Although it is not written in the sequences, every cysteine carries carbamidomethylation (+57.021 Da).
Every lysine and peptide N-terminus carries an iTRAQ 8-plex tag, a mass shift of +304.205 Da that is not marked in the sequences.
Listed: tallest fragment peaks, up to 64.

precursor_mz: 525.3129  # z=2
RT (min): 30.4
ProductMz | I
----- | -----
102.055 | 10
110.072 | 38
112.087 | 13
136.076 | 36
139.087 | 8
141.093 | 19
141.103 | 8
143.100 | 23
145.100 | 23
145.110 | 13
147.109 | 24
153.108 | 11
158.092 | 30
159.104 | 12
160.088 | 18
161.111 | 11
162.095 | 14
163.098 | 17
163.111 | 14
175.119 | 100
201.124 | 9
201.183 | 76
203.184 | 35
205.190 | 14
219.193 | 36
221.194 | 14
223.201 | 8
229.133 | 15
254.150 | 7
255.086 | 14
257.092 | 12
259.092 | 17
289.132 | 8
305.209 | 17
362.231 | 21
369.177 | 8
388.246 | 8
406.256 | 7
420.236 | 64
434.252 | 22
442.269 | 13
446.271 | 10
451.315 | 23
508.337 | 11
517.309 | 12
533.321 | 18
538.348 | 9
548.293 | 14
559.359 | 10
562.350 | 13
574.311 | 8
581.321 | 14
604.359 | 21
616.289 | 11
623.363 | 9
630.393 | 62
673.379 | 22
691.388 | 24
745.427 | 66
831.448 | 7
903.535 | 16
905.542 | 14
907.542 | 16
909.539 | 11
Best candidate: DLASIAR
ID confidence: 0.98
Other possibilities: none found
Calculated mass: 1048.6184 Da | Explained intensity: 32% | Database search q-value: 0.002 | Measured neutral mass: 1048.611 Da | Residues the ladder does not order: I5-A6
Peak assignments: [(175.119, "y1"), (420.236, "b1"), (630.393, "y6"), (158.092, "y1-NH3"), (691.388, "b4"), (673.379, "b4-H2O"), (604.359, "b3"), (533.321, "b2"), (305.209, "tag ion"), (229.133, "y2-NH3"), (112.087, "imm(R-NH3)"), (517.309, "y5"), (446.271, "y4")]

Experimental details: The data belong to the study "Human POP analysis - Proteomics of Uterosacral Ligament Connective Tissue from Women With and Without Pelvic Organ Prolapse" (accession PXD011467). The material is from Homo sapiens. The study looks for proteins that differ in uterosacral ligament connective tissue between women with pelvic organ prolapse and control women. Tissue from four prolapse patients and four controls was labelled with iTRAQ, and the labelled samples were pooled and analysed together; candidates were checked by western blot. The peptides come from proteins digested with trypsin. The instrument used was Q Exactive.